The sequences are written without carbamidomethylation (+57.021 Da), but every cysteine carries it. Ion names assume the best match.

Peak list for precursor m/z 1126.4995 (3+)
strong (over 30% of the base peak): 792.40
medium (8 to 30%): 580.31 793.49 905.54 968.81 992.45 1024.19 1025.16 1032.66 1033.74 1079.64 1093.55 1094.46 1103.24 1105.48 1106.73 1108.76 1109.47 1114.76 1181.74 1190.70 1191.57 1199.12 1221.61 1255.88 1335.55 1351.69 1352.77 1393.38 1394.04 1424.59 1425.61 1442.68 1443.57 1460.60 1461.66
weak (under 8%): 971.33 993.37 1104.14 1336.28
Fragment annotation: 968.81 y20++, 1024.19 y21-H2O++, 1079.64 y11, 1106.73 y22++, 1109.47 b9, 1199.12 y24++, 1255.88 y25++, 1335.55 y26++, 1351.69 y15, 1393.38 y27++, 1394.04 b27-H2O++, 1424.59 b12-NH3
Possible identities:
1. ESESCDCLQGFQM(ox)THSLGGGTGSGM(ox)GTLLISK | strong, 90%
PTMs: oxidation on M13 and oxidation on M25 | Cleavages seen: 9 of 31 | Protein: Tubulin beta chain (CGI_10010163, K1PN21) | Species: Magallana gigas | Neutral mass: 3376.477 Da | Order not shown by the fragments: E1-C5, F11-Q12, M13-L17, G18-T21, G22-K32

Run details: This one is from Magallana gigas. Sample conditions: material: gill mitochondria; extract: phosphoprotein-enriched mitochondrial proteins. Digestion enzyme: trypsin. Fragments were measured at unit resolution, so match them within 0.5 m/z.